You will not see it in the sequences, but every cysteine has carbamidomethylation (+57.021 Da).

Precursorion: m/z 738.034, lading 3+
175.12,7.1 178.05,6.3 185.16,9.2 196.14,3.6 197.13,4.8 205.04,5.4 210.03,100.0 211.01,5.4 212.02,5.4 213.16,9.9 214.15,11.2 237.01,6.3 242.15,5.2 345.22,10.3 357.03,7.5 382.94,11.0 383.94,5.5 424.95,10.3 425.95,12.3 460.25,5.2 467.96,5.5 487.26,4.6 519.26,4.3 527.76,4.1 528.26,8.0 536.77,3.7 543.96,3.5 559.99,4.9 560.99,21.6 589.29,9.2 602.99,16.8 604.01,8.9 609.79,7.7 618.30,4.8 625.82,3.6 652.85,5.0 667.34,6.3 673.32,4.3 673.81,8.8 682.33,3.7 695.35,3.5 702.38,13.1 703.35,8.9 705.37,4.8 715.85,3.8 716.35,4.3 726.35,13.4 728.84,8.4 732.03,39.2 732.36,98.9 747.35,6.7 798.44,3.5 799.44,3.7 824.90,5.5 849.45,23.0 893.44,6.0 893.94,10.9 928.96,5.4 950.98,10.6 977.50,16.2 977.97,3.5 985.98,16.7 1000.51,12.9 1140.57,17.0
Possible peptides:
1. QLNAHKDHQYQFLEDAVR: 99%
PTMs: none | Chemical formula: C97H146N30O30 | Calculated monoisotopic mass: 2211.0821 Da | Matched intensity: 50% | Bonds covered: 12 of 17 | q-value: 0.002 | Protein: Transcription intermediary factor 1-beta (TRIM28, Q13263) | Location: 233-250 | Precursor neutral mass: 2211.080 Da | Order taken from the database: Q1-L2, H5-D7, H8-Q9, A16-V17
Fragment annotation: [(175.12, "y1"), (214.15, "a2"), (242.15, "b2"), (345.22, "y3"), (460.25, "y4"), (527.76, "b9-H2O^2"), (528.26, "b9-NH3^2"), (536.77, "b9^2"), (589.29, "y5"), (609.79, "b10-NH3^2"), (618.30, "b10^2"), (625.82, "y10-H2O^2"), (673.32, "b11-H2O^2"), (673.81, "b11-NH3^2"), (682.33, "b11^2"), (702.38, "y6"), (703.35, "y11^2"), (732.03, "parent-H2O^3"), (732.36, "parent-NH3^3"), (747.35, "b12-NH3^2"), (849.45, "y7"), (893.44, "y14^2"), (893.94, "y14^2 isotope"), (928.96, "y15^2"), (977.50, "y8"), (985.98, "y16^2"), (1140.57, "y9")]

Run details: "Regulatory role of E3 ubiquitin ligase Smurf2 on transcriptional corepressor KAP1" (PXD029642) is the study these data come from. Species: Homo sapiens. Experimental condition: strain: HEK293T; material: cells; genotype: FLAG-KAP1 overexpression. The digesting enzyme was trypsin. The mass spectrometer used was Q Exactive, with HCD as the fragmentation method.